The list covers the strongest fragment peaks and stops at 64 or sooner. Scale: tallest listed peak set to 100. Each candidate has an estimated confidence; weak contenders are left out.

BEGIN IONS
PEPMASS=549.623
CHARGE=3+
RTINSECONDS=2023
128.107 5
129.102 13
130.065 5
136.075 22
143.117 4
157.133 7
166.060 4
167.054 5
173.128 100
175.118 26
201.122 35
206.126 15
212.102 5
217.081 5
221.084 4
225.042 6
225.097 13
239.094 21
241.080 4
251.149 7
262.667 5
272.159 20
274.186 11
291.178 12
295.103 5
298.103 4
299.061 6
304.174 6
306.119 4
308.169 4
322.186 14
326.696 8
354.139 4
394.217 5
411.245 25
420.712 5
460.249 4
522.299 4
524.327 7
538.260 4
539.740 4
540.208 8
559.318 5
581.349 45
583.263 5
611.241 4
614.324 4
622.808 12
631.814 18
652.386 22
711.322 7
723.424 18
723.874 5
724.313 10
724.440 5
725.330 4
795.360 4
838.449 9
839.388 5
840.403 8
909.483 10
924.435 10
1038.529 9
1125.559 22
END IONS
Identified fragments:
m/z 173.128: a2
m/z 175.118: y1
m/z 201.122: b2
m/z 206.126: y3(2+)
m/z 217.081: int SE
m/z 225.097: int HS
m/z 251.149: int IH
m/z 262.667: y4(2+)
m/z 272.159: b3
m/z 274.186: y2
m/z 291.178: y5(2+)
m/z 308.169: int GLH
m/z 322.186: int AIH
m/z 326.696: y6(2+)
m/z 354.139: int HSE
m/z 394.217: y3-17
m/z 411.245: y3
m/z 522.299: b5
m/z 524.327: y4
m/z 581.349: y5
m/z 622.808: y12-18(2+)
m/z 631.814: y12(2+)
m/z 652.386: y6
m/z 723.424: y7
m/z 723.874: y14(2+)
m/z 838.449: y8
m/z 909.483: y9
m/z 924.435: b9
m/z 1038.529: y10
m/z 1125.559: y11
Putative peptide: TVAIHSEADAAGLHVR
Estimated confidence: high, 99%
Modified residues: none | Chemical formula: C70H115N23O23 | Source protein: Biotin carboxylase (accC, A0A0K2GCB2) | Position in protein: 28-43 | Organism: Nitrospira moscoviensis | Precursor neutral mass: 1645.847 Da

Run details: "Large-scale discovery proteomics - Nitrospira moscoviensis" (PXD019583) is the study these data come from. The specimen is from Nitrospira moscoviensis. Sample conditions: run type: fraction series; strain: M-1; genome: NZ_CP011801.1; material: cells; medium: NOB mineral salts medium with nitrite; setting: membrane bioreactor, steady state; extract: soluble protein fraction, high pH reversed-phase fractionated; fraction: high pH fraction 3. The peptides result from digestion with trypsin. The peptides were measured on Q Exactive.